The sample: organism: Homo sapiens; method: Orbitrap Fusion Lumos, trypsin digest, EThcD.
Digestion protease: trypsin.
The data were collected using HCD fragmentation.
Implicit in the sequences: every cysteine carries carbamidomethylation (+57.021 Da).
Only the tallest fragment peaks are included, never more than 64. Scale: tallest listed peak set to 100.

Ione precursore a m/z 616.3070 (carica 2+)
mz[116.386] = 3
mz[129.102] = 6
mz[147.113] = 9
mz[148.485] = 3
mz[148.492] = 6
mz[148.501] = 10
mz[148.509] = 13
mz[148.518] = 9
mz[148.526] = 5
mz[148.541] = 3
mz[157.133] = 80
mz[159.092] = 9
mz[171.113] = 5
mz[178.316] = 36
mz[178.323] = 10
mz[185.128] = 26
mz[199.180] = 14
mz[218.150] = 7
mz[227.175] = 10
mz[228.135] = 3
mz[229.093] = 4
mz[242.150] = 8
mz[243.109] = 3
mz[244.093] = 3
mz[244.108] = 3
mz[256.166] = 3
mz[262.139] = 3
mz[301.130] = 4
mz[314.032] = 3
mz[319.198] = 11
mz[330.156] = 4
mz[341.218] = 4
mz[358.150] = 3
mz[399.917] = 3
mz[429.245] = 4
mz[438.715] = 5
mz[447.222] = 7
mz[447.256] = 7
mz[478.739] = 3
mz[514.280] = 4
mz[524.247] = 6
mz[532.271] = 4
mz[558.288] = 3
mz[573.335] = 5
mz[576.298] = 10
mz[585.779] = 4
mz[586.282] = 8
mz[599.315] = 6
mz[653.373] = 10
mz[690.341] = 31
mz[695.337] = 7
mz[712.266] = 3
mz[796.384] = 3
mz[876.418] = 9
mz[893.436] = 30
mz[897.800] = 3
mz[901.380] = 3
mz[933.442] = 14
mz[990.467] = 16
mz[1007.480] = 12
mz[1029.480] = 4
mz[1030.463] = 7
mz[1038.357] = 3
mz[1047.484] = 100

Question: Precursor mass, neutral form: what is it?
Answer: Take the m/z, subtract 1.00728, multiply what remains by 2, and you get 1230.599 Da.

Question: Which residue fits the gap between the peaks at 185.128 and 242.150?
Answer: Subtraction gives 57.022, which matches the residue mass of glycine (G) (57.021).

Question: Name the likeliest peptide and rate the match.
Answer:
* ALGGGWNEQTAK (0.99)

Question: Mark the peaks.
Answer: 1047.484 y10; 157.133 a2; 690.341 y6; 185.128 b2; 990.467 y9; 933.442 y8; 319.198 y3; 576.298 y5; 876.418 y7; 159.092 immonium W; 147.113 y1; 242.150 b3; 1030.463 y10-NH3; 447.256 y4; 218.150 y2; 129.102 y1-H2O; 524.247 y10^2; 438.715 y7^2; 171.113 int. LG; 429.245 y4-H2O; 301.130 int. WN; 1029.480 y10-H2O; 358.150 int. GWN; 558.288 y5-H2O; 228.135 int. LGG; 244.093 int. NE; 244.108 int. GW

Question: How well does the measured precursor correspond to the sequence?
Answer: By calculation the m/z is 616.3069, which means an error of +0.1 ppm.

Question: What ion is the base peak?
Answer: The ion y10 gives the peak at m/z 1047.484; it corresponds to the last 10 residues (GGGWNEQTAK), charge 1+.

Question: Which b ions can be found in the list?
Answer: b2 and b3.

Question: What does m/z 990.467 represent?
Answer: The ion y9 gives the peak at m/z 990.467; it corresponds to the last 9 residues (GGWNEQTAK), charge 1+.